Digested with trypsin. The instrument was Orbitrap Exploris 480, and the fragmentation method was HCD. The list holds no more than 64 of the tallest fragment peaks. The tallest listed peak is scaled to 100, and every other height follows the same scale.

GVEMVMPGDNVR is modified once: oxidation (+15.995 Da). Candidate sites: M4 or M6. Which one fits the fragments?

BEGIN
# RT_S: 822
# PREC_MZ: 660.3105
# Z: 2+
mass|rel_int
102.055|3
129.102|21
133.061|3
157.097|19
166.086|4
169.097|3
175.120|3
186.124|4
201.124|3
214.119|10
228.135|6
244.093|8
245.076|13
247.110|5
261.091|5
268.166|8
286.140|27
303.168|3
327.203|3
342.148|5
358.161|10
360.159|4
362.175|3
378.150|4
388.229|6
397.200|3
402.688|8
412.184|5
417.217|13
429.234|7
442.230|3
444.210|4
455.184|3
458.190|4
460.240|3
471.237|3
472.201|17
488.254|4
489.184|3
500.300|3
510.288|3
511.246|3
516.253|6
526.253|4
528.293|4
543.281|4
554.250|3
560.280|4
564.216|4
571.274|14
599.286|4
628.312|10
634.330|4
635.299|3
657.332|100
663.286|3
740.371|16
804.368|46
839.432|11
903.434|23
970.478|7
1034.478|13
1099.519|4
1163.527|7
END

With the modification at M6, the peptide reads GVEMVM(ox)PGDNVR. On the basis of y7²⁺ at 402.688, y7 at 804.368 and y8 at 903.434, the site that fits is M6, not M4.

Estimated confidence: confident, 99%
Labelled peaks: immonium E (102.055), a2 (129.102), b2 (157.097), y1 (175.120), int NV-CO (186.124), int NV (214.119), int VM(ox) (247.110), int EM (261.091), b3 (286.140), int VEM-H2O (342.148), int VEM (360.159), int MVM(ox) (378.150), y3 (388.229), y7²⁺ (402.688), a5 (488.254), b5 (516.253), y5 (560.280), b6-CH4SO (599.286), parent-CH4SO²⁺ (628.312), y6 (657.332), b6 (663.286), y7-CH4SO (740.371), y7 (804.368), y8 (903.434), y9-CH4SO (970.478), y9 (1034.478), y10-CH4SO (1099.519), y10 (1163.527)